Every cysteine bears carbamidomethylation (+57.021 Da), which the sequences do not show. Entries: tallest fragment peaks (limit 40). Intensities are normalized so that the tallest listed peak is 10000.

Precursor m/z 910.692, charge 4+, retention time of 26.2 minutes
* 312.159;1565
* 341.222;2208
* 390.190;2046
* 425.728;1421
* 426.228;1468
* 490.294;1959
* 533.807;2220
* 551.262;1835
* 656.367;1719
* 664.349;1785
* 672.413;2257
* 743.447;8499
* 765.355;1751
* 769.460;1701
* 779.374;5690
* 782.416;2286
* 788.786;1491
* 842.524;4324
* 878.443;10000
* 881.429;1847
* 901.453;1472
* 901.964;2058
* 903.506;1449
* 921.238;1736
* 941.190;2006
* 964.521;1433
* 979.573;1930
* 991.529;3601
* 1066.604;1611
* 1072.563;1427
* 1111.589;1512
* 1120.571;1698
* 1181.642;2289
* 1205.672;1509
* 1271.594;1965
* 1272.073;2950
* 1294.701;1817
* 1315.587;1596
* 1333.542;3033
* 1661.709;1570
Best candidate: NLLTDVLLESPVDGWQVVEAQGEDNMETEHGSK
Posterior probability: 60%
What each peak is: {"y12": 1333.542, "y15": 1661.709, "b3": 341.222, "b6": 656.367, "b7": 769.460}

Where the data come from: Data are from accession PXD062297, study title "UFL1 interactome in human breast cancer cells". Origin (species): Homo sapiens. Recorded for this sample: strain: MDA-MB-231; material: cells; genotype: stable expression of Flag-UFL1; treatment: MG132; anti-Flag pull-down of Flag-UFL1; time: 6 h MG132; extract: anti-Flag immunoprecipitate, in-gel tryptic digest. The sample was digested using trypsin. The spectra come from Q Exactive, and fragmentation was by HCD.